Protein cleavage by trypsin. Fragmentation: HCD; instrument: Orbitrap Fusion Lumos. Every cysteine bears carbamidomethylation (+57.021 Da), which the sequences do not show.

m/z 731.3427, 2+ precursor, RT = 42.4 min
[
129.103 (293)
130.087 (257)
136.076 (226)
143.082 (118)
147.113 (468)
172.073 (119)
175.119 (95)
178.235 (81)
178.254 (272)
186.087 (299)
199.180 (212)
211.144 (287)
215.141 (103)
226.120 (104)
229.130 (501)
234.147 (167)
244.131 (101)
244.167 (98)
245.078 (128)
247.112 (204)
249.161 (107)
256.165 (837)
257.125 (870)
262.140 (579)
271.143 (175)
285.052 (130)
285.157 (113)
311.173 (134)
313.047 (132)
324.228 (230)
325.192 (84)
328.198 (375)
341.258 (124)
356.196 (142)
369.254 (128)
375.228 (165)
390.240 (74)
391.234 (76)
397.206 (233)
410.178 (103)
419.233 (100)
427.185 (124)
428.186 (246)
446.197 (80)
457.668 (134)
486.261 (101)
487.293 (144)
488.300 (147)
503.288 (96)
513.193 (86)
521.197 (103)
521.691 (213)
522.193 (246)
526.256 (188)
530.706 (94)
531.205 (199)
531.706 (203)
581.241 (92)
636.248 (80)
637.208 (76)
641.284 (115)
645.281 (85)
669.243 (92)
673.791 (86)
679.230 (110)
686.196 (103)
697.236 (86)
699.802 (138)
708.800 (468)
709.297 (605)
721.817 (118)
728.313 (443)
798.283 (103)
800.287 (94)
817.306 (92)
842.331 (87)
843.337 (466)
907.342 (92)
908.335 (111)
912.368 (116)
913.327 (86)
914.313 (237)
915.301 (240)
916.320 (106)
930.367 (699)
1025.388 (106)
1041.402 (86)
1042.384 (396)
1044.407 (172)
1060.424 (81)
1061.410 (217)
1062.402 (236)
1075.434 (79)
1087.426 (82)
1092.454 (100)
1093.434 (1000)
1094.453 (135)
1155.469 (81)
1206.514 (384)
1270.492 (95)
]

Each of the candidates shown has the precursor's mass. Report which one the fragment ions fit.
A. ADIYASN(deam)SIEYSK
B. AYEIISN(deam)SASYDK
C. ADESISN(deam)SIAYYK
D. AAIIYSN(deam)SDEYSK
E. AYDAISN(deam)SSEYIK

AAIIYSN(deam)SDEYSK, labeled D.

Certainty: 99%
Fragment assignments: {"y1": 147.113, "y2": 234.147, "y3": 397.206, "y4": 526.256, "y5": 641.284, "y6": 728.313, "y7": 843.337, "y8": 930.367, "y9": 1093.434, "y10": 1206.514, "b2": 143.082, "b3": 256.165, "b4": 369.254, "y1-H2O": 129.103, "y1-NH3": 130.087, "y8-H2O": 912.368, "y8-NH3": 913.327, "y9-H2O": 1075.434, "a4": 341.258, "IIY internal": 390.240, "imm Y": 136.076}